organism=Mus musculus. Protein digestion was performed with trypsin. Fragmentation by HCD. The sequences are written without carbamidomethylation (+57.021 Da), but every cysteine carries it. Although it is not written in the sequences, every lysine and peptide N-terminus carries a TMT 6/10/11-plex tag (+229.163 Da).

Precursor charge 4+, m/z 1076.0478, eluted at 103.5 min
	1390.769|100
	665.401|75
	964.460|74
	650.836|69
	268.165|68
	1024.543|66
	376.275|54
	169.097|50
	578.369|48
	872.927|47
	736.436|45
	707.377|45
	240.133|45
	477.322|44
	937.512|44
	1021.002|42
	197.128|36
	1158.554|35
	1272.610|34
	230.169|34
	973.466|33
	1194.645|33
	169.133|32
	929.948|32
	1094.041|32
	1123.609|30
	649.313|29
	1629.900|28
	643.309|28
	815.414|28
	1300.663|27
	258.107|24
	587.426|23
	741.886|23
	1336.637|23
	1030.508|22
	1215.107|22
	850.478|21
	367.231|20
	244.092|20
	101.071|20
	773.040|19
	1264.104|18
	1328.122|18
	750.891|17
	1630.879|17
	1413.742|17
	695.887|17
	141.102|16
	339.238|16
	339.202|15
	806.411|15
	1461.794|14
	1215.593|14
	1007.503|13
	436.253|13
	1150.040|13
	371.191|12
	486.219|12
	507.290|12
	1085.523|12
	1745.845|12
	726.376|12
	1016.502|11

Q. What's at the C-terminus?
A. K (lysine).

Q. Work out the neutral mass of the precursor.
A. The calculation (m/z − 1.00728) × 4 returns 4300.162 Da.

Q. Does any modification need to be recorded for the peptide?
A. Yes, it carries phosphorylation on Y6.

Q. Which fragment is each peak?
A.
mz,ion
1390.769,y12
665.401,y4
964.460,b13-H2O²⁺
650.836,b7²⁺
268.165,internal APV
1024.543,y8
376.275,y1
169.097,internal PA
578.369,y3
872.927,b11²⁺
736.436,y5
707.377,b8²⁺
240.133,internal PAA
477.322,y2
937.512,y7
1021.002,b14-H2O²⁺
197.128,internal PV
1158.554,b16²⁺
1272.610,b18²⁺
230.169,whole tag
973.466,b13²⁺
1194.645,y10
169.133,internal PV-CO
929.948,b12²⁺
1094.041,b15²⁺
1123.609,y9
1629.900,y15
815.414,b10²⁺
1300.663,b7
258.107,internal QE
587.426,b1
741.886,b9-H2O²⁺
1336.637,b19²⁺
1215.107,b17²⁺
850.478,y6
367.231,internal PVAV
244.092,internal DQ
101.071,imm Q
1264.104,b18-NH3²⁺
1328.122,b19-NH3²⁺
750.891,b9²⁺
1413.742,b8
695.887,y12²⁺
141.102,internal PA-CO
339.202,internal AAPV
806.411,b10-H2O²⁺
1461.794,y13
436.253,internal PAAPV
1150.040,b16-NH3²⁺
371.191,internal LQE
486.219,internal QELD
507.290,internal PAAPVA
1085.523,b15-NH3²⁺

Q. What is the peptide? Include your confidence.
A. KAGNLY(ph)DISEDNSLQELDQPAAPVAVSSNASTTK (99%)

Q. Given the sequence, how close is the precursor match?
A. That is an error of -2.3 ppm, since the calculated m/z is 1076.0503.

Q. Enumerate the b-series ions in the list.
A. b1, b7, b8, b9, b10, b11, b12, b13, b15, b16, b17, b18 and b19.

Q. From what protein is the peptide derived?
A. Glutamate receptor ionotropic, NMDA 2B (Grin2b, Q01097), residues 1247 to 1280.

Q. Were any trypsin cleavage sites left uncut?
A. 1 in total, after K1.